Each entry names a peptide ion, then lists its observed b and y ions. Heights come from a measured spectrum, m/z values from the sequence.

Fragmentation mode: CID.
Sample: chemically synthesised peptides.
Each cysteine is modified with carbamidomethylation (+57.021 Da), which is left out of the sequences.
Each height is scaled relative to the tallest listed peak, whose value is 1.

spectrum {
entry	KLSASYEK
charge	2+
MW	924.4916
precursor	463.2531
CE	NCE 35
147.1128;0.16 y1
242.1863;0.08 b2
244.1474;0.03 b5 2+
276.1554;0.05 y2
299.1476;0.04 y5 2+
329.2183;0.02 b3
390.2003;0.05 b7 2+
399.2056;0.07 y7 2+
400.2554;0.04 b4
439.2187;1.00 y3
487.2875;0.10 b5
526.2507;0.06 y4
597.2878;0.08 y5
650.3508;0.07 b6
684.3199;0.81 y6
779.3934;0.25 b7
797.4039;0.84 y7
}

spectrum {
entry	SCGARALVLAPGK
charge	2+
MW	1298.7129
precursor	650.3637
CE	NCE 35
204.1343;0.03 y2
248.0699;0.01 b2
301.1870;0.45 y3
302.1370;0.05 b6 2+
305.0914;0.01 b3
349.2340;0.01 y7 2+
372.2242;0.10 y4
376.1285;0.01 b4
408.2133;0.02 b8 2+
462.8031;0.01 y9 2+
464.7553;0.03 b9 2+
485.3082;0.07 y5
498.3217;0.01 y10 2+
500.2738;0.01 b10 2+
526.8324;0.03 y11 2+
532.2296;0.01 b5
577.3110;0.02 b12 2+
584.3766;0.04 y6
603.2668;0.02 b6
697.4607;0.01 y7
716.3508;0.03 b7
768.4978;0.01 y8
815.4193;0.15 b8
924.5989;0.02 y9
928.5033;0.22 b9
995.6360;0.01 y10
999.5404;1.00 b10
1052.6575;0.02 y11
1096.5931;0.01 b11
1153.6146;0.06 b12
}

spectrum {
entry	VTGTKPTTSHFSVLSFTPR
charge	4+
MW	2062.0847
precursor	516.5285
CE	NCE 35
175.1190;0.03 y1
187.1133;0.01 y3 2+
201.1234;0.09 b2
244.1474;0.01 b5 2+
258.1448;0.01 b3
260.6476;0.09 y4 2+
272.1717;0.15 y2
304.1635;0.18 y5 2+
337.5137;0.01 b10 3+
343.1976;0.01 b7 2+
359.1925;0.01 b4
360.7056;0.04 y6 2+
373.2194;0.31 y3
386.5365;0.01 b11 3+
393.7214;0.01 b8 2+
415.5472;0.03 b12 3+
426.5594;0.01 y11 3+
437.2375;0.01 b9 2+
448.5700;0.05 b13 3+
460.2420;0.01 y12 3+
486.2647;0.10 b14 3+
493.9245;0.01 y13 3+
520.2878;0.01 y4
564.2982;0.02 b16 3+
579.3011;0.01 b11 2+
595.8195;0.01 y10 2+
607.3198;0.41 y5
621.6635;0.46 y17 3+
622.8171;0.08 b12 2+
655.3461;0.18 y18 3+
672.3513;1.00 b13 2+
685.3879;0.01 b7
720.4039;0.05 y6
728.8934;0.72 b14 2+
740.3832;0.01 y13 2+
772.4094;0.29 b15 2+
786.4356;0.01 b8
788.9095;0.01 y14 2+
819.4723;0.01 y7
845.9436;0.02 b16 2+
873.4677;0.01 b9
903.4809;0.01 y16 2+
906.5043;0.01 y8
982.5154;0.01 y18 2+
1010.5266;0.01 b10
}

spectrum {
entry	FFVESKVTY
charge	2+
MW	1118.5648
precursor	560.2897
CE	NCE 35
182.0812;0.11 y1
283.1288;0.16 y2
295.1441;0.53 b2
299.1658;0.01 y5 2+
382.1973;0.02 y3
394.2125;0.14 b3
413.2213;0.05 y7 2+
419.2289;0.01 b7 2+
469.7527;0.08 b8 2+
486.7555;0.03 y8 2+
510.2922;0.06 y4
523.2551;0.11 b4
597.3243;0.24 y5
610.2871;0.03 b5
726.3668;0.44 y6
738.3821;0.04 b6
825.4352;1.00 y7
837.4505;0.23 b7
938.4982;0.34 b8
972.5037;0.03 y8
}

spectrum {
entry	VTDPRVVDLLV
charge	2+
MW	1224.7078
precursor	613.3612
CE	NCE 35
201.1234;0.01 b2
231.1703;0.05 y2
285.1557;0.01 b5 2+
316.1503;0.02 b3
344.2544;0.01 y3
384.2242;0.01 b7 2+
407.2633;0.01 y7 2+
413.2031;0.01 b4
455.7896;0.02 y8 2+
459.2813;0.01 y4
498.2797;0.21 b9 2+
513.3031;0.01 y9 2+
554.8217;1.00 b10 2+
558.3497;0.01 y5
563.8270;0.02 y10 2+
569.3042;0.02 b5
657.4182;0.01 y6
668.3726;0.04 b6
767.4410;0.05 b7
813.5193;0.01 y7
882.4680;0.04 b8
910.5720;0.08 y8
995.5520;0.22 b9
1025.5990;0.04 y9
1108.6361;0.04 b10
1126.6466;0.01 y10
}

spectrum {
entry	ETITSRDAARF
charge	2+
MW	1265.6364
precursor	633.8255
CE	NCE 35
231.0975;0.02 b2
290.1479;0.01 y5 2+
322.1874;0.03 y2
344.1816;0.01 b3
368.1985;0.01 y6 2+
393.2245;0.04 y3
411.7145;0.03 y7 2+
445.2293;0.04 b4
462.2383;0.05 y8 2+
464.2616;0.91 y4
473.2354;0.01 b9 2+
518.7803;0.05 y9 2+
532.2613;0.01 b5
551.2860;1.00 b10 2+
569.3042;0.61 y10 2+
579.2885;0.13 y5
688.3624;0.08 b6
735.3896;0.01 y6
803.3893;0.80 b7
822.4217;0.01 y7
874.4265;0.05 b8
923.4694;0.01 y8
945.4636;0.08 b9
1036.5535;0.01 y9
1101.5647;0.01 b10
1137.6011;0.01 y10
}

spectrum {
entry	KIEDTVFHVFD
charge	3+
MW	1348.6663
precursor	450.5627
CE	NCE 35
134.0448;0.07 y1
186.1181;0.01 b3 2+
242.1863;0.01 b2
259.1239;0.01 y4 2+
281.1132;0.05 y2
294.1554;0.07 b5 2+
332.6581;0.08 y5 2+
343.6896;0.31 b6 2+
371.2289;0.02 b3
380.1816;0.03 y3
382.1923;0.10 y6 2+
417.2238;0.03 b7 2+
485.7533;0.02 b8 2+
486.2558;0.05 b4
490.2296;0.01 y8 2+
517.2405;0.08 y4
535.2875;0.12 b9 2+
554.7509;0.02 y9 2+
587.3035;0.42 b5
608.8217;1.00 b10 2+
611.2930;0.03 y10 2+
664.3090;0.87 y5
686.3719;0.05 b6
763.3774;0.03 y6
833.4404;0.01 b7
864.4250;0.01 y7
970.4993;0.01 b8
1069.5676;0.01 b9
}

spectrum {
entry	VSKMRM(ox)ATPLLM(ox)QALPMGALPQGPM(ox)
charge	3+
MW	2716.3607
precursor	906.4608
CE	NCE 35
263.1060;0.03 y2
320.1275;0.06 y3
375.1935;0.01 b6 2+
446.2432;0.01 b4
448.1860;0.01 y4
461.2359;0.01 b8 2+
545.2388;0.30 y5
566.3043;0.01 b10 2+
622.8463;0.03 b11 2+
658.3229;0.07 y6
696.3640;0.06 b12 2+
729.3600;0.03 y7
749.3797;0.01 b6
760.3933;0.04 b13 2+
786.3815;0.05 y8
820.4168;0.04 b7
852.4539;0.34 b15 2+
921.4645;0.02 b8
966.5005;0.07 b17 2+
995.0112;0.01 b18 2+
1014.4747;0.18 y10
1018.5172;0.01 b9
1030.5298;0.24 b19 2+
1087.0719;1.00 b20 2+
1127.5587;0.04 y11
1135.5983;0.01 b21 2+
1136.5697;0.01 y21 2+
1198.5958;0.02 y12
1199.6276;0.40 b22 2+
1228.1382;0.16 b23 2+
1276.6647;0.01 b24 2+
1326.6544;0.01 y13
1473.6898;0.01 y14
1586.7739;0.01 y15
}

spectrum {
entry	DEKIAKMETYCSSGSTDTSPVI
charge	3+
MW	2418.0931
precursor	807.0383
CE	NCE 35
231.1703;0.01 y2
245.0768;0.01 b2
279.1501;0.01 b5 2+
328.2231;0.15 y3
343.1976;0.02 b6 2+
373.1718;0.02 b3
415.2551;0.03 y4
473.2391;0.02 b8 2+
486.2558;0.02 b4
516.3028;0.02 y5
523.7630;0.01 b9 2+
557.2930;0.06 b5
605.2946;0.06 b10 2+
631.3297;0.04 y6
685.3099;0.14 b11 2+
685.3879;0.14 b6
732.3774;0.06 y7
772.3420;0.20 b13 2+
800.8527;0.01 b14 2+
816.4284;0.01 b7
819.4094;0.02 y8
844.3687;0.03 b15 2+
876.4309;0.03 y9
894.8926;0.08 b16 2+
931.9109;0.03 y17 2+
952.4061;0.06 b17 2+
963.4630;0.03 y10
967.4295;0.05 y18 2+
1002.9299;0.12 b18 2+
1046.5187;1.00 b9
1050.4950;0.03 y11
1152.5403;0.01 y21 2+
1209.5820;0.01 b10
1210.5256;0.02 y12
1369.6127;0.01 b11
1373.5890;0.01 y13
1456.6447;0.01 b12
1474.6366;0.01 y14
1543.6768;0.01 b13
}

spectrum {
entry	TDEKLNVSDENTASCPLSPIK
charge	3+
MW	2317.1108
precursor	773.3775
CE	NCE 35
260.1969;0.01 y2
294.1554;0.02 b5 2+
327.7129;0.05 y6 2+
346.1245;0.03 b3
351.1768;0.01 b6 2+
357.2496;0.39 y3
400.7111;0.01 b7 2+
444.2271;0.39 b8 2+
444.2816;0.39 y4
451.2442;0.04 y8 2+
474.2195;0.01 b4
486.7628;0.12 y9 2+
501.7405;0.06 b9 2+
537.2866;0.07 y10 2+
557.3657;0.06 y5
566.2618;0.16 b10 2+
587.3035;0.20 b5
594.3081;0.16 y11 2+
623.2833;0.14 b11 2+
654.4185;0.60 y6
658.8294;0.12 y12 2+
673.8071;0.75 b12 2+
701.3464;0.24 b6
709.3257;0.68 b13 2+
716.3428;0.30 y13 2+
752.8417;0.48 b14 2+
759.8589;0.25 y14 2+
800.4149;0.28 b7
809.3931;0.12 y15 2+
814.4492;0.46 y7
832.8571;0.28 b15 2+
866.4146;0.04 y16 2+
887.4469;0.17 b8
901.4811;0.75 y8
922.9565;0.03 y17 2+
937.9255;0.33 b17 2+
972.5182;1.00 y9
981.4415;0.83 b18 2+
1002.4738;0.12 b9
1051.5254;0.05 y19 2+
1073.5659;0.11 y10
1086.5099;0.20 b20 2+
1131.5165;0.12 b10
1187.6089;0.08 y11
1245.5593;0.08 b11
1316.6515;0.02 y12
1346.6071;0.07 b12
1417.6442;0.05 b13
1431.6785;0.01 y13
1504.6761;0.02 b14
1664.7068;0.02 b15
}

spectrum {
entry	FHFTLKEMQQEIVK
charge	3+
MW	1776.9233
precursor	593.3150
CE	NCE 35
180.1363;0.01 y3 2+
246.1812;0.01 y2
267.1290;0.01 b4 2+
285.1346;0.23 b2
308.6869;0.01 y5 2+
359.2653;0.01 y3
432.2030;0.06 b3
438.2364;0.01 y7 2+
452.2398;0.01 b7 2+
488.3079;0.01 y4
502.7577;0.01 y8 2+
517.7600;0.01 b8 2+
533.2507;0.01 b4
566.8052;0.03 y9 2+
581.7893;0.28 b9 2+
616.3665;0.02 y5
623.3472;0.03 y10 2+
645.8186;0.01 b10 2+
646.3348;0.03 b5
673.8710;0.15 y11 2+
710.3399;0.04 b11 2+
744.4250;0.03 y6
747.4053;1.00 y12 2+
766.8820;0.05 b12 2+
774.4297;0.01 b6
816.4161;0.04 b13 2+
875.4655;0.03 y7
903.4723;0.01 b7
1004.5081;0.03 y8
1034.5128;0.01 b8
1132.6030;0.01 y9
1162.5714;0.01 b9
1245.6871;0.01 y10
1290.6300;0.01 b10
1346.7349;0.01 y11
1419.6726;0.01 b11
}

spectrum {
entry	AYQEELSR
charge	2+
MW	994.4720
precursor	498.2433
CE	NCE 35
175.1190;0.06 y1
235.1077;0.36 b2
262.1510;0.39 y2
317.1638;0.01 y5 2+
363.1663;0.24 b3
375.2350;0.25 y3
381.1931;0.96 y6 2+
462.7247;0.15 y7 2+
492.2089;0.04 b4
504.2776;0.08 y4
621.2515;0.14 b5
633.3203;0.84 y5
734.3356;0.25 b6
761.3788;1.00 y6
821.3676;0.07 b7
924.4421;0.01 y7
}

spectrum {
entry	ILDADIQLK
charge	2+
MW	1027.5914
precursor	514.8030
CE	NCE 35
147.1128;0.01 y1
227.1754;0.21 b2
260.1969;0.01 y2
342.2024;0.06 b3
344.2054;0.01 y6 2+
388.2554;0.02 y3
401.7189;0.01 y7 2+
413.2395;0.03 b4
458.2609;0.02 y8 2+
501.3395;0.03 y4
528.2664;0.02 b5
616.3665;0.07 y5
641.3505;0.01 b6
687.4036;0.08 y6
769.4091;0.02 b7
802.4305;1.00 y7
882.4931;0.03 b8
915.5146;0.07 y8
}